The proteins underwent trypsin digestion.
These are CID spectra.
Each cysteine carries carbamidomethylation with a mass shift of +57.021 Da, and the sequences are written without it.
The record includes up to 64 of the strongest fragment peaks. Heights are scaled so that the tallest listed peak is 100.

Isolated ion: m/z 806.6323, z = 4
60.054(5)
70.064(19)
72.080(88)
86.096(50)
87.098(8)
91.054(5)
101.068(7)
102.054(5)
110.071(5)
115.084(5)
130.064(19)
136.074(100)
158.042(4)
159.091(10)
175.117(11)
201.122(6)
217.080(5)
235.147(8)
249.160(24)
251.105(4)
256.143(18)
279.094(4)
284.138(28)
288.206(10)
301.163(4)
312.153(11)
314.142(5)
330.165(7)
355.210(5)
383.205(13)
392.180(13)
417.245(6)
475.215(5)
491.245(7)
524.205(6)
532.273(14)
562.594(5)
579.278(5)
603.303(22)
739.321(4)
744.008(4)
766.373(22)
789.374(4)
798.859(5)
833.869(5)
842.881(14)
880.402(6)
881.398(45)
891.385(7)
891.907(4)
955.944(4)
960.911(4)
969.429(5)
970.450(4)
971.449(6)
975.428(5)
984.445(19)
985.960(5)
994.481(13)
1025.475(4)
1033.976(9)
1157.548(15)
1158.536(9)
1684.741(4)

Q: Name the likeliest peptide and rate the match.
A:
1) ESLYNQANQIAHDEAPWVYLDYADELR [99%]

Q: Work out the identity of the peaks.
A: 70.064 P immonium, 72.080 V immonium, 86.096 L/I immonium, 87.098 L/I immonium iso1, 102.054 a1, 110.071 H immonium, 136.074 Y immonium, 159.091 W immonium, 175.117 y1, 201.122 internal SL, 217.080 b2, 256.143 internal PW-CO, 284.138 internal PW, 288.206 y2, 312.153 b3-H2O, 330.165 b3, 383.205 internal PWV, 392.180 internal YLD, 417.245 y3, 475.215 b4-H2O, 532.273 y4, 579.278 y9²⁺, 603.303 y5, 766.373 y6, 798.859 b14-NH3²⁺, 833.869 b15-H2O²⁺, 842.881 b15²⁺, 881.398 y7, 975.428 b17-H2O²⁺, 984.445 b17²⁺, 994.481 y8, 1025.475 b18-NH3²⁺, 1033.976 b18²⁺, 1157.548 y9, 1684.741 b15

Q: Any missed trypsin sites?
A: Missed sites: 0.

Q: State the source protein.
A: ABC transporter substrate-binding protein (oppA, I3R270), residues 521 to 547.

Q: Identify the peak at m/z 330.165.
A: m/z 330.165 is b3: the first 3 residues (ESL), charge 1+.

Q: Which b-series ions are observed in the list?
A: b2, b3, b15, b17 and b18.